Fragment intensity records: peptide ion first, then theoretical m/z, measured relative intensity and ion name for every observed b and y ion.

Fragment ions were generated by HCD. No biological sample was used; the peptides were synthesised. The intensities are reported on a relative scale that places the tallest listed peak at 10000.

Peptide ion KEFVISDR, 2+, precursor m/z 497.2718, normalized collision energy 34
175.119:10000 (y1+)
258.145:1379 (b2+)
290.146:345 (y2+)
377.178:1723 (y3+)
405.213:345 (b3+)
490.262:3792 (y4+)
504.282:690 (b4+)
589.330:3104 (y5+)
617.366:690 (b5+)
736.399:8965 (y6+)
819.425:345 (b7+)
865.441:9310 (y7+)

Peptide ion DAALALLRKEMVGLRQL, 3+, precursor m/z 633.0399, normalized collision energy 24
187.071:1666 (b2+)
258.108:3333 (b3+)
728.445:3333 (y12++)
763.964:10000 (y13++)
820.506:3333 (y14++)
856.024:3333 (y15++)

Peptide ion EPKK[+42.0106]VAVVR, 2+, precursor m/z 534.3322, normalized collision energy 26
175.119:1700 (y1+)
274.187:1300 (y2+)
373.256:1100 (y3+)
421.285:9199 (y7++)
444.293:4399 (y4+)
469.811:10000 (y8++)
543.361:5601 (y5+)
624.372:100 (b5+)
713.467:3701 (y6+)
841.562:1300 (y7+)

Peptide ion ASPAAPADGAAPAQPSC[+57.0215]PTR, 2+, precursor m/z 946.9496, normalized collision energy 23
175.119:100 (y1+)
256.129:100 (b3+)
327.166:900 (b4+)
373.219:600 (y3+)
398.203:5601 (b5+)
495.256:200 (b6+)
533.250:200 (y4+)
566.293:400 (b7+)
681.320:1000 (b8+)
717.335:3701 (y6+)
738.342:300 (b9+)
748.352:6802 (y15++)
783.870:1700 (y16++)
809.379:1200 (b10+)
845.393:500 (y7+)
867.915:10000 (y18++)
880.416:4099 (b11+)
911.431:100 (y19++)
916.431:100 (y8+)
1013.483:5698 (y9+)
1048.506:300 (b13+)
1084.520:1600 (y10+)
1155.557:200 (y11+)
1176.564:2000 (b14+)
1212.579:1200 (y12+)
1327.606:400 (y13+)
1398.643:200 (y14+)
1495.696:4199 (y15+)
1520.680:200 (b17+)
1566.733:200 (y16+)